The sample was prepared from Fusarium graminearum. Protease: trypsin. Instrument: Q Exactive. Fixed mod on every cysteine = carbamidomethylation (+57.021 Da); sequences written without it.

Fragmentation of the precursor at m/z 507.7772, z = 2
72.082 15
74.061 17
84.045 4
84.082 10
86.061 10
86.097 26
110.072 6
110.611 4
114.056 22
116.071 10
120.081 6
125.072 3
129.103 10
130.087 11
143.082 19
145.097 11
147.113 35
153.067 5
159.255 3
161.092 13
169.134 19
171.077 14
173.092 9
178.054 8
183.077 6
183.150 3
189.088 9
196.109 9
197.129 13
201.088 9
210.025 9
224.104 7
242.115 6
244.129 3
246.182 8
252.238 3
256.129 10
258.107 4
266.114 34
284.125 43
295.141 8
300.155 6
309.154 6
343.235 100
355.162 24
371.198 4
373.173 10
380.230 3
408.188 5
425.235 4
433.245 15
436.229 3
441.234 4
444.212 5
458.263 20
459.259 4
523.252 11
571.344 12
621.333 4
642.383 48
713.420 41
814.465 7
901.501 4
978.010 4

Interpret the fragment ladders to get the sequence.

The precursor, m/z 507.7772 with charge state 2+, has neutral mass 1013.540 Da.

y series | from C-terminus | start H2O + H+ (19.018):
y1 147.113: +128.095 = K
y2 246.182: +99.069 = V
y3 343.235: +97.053 = P
y4 458.263: +115.028 = D
y5 571.344: +113.081 = L/I
y6 642.383: +71.039 = A
y7 713.420: +71.037 = A
y8 814.465: +101.045 = T
y9 901.501: +87.036 = S
End of the y ladder to MH+: 113.05 = A with the terminal +42.01

b series, N-terminal residue first, counted from a proton (1.007):
b1 114.056: +113.049 = A with the terminal +42.01
b2 201.088: +87.032 = S
b4 373.173: +172.085 = a gap (could be A + T, in either order)
b5 444.212: +71.039 = A

The matching peptide is (+42.01)-ASTAALDPVK; 1013.539 Da is its calculated mass. These steps cannot tell L from I.

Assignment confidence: 0.99
Fragment matches: imm(V) = 72.082, imm(T) = 74.061, imm(K-NH3) = 84.082, a1 = 86.061, imm(L/I) = 86.097, b1 = 114.056, y1-H2O = 129.103, y1-NH3 = 130.087, AA internal = 143.082, y1 = 147.113, ST-CO internal = 161.092, PV-CO internal = 169.134, ST-H2O internal = 171.077, a2 = 173.092, b2-H2O = 183.077, ST internal = 189.088, PV internal = 197.129, b2 = 201.088, TAA internal = 244.129, y2 = 246.182, b3-H2O = 284.125, ALD internal = 300.155, y3 = 343.235, b4-H2O = 355.162, b4 = 373.173, y4-NH3 = 441.234, b5 = 444.212, y4 = 458.263, y5 = 571.344, y6 = 642.383, y7 = 713.420, y8 = 814.465, y9 = 901.501